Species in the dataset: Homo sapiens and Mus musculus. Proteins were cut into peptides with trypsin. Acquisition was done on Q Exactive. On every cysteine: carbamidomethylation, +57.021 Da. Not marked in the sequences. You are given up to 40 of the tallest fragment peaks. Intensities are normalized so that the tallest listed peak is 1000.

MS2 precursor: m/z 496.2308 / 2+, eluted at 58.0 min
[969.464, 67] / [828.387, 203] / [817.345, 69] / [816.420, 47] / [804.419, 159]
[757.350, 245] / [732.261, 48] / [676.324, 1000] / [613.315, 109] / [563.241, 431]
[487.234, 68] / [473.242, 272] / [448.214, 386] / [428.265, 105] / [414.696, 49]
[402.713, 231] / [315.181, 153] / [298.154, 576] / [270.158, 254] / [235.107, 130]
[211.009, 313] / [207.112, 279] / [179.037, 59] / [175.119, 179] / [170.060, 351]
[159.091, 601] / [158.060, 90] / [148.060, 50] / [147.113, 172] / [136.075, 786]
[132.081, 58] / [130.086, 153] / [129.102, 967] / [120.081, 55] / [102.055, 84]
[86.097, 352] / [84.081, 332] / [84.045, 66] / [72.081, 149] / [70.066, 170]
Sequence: YAMEQSIK with a sodium ion in place of a proton (+21.982 Da) (unlocalised)
Estimated probability: 70%
Precursor neutral mass: 990.447 Da
Explained peaks: Imm-Q-NH3 at 84.045, Imm-K-NH3 at 84.081, Imm-L/I at 86.097, y1-H2O at 129.102, y1-NH3 at 130.086, Imm-Y at 136.075, y1 at 147.113, a2 at 207.112, b2 at 235.107, y7 2+ at 414.696, b6 at 732.261, y6 at 757.350, y7 at 828.387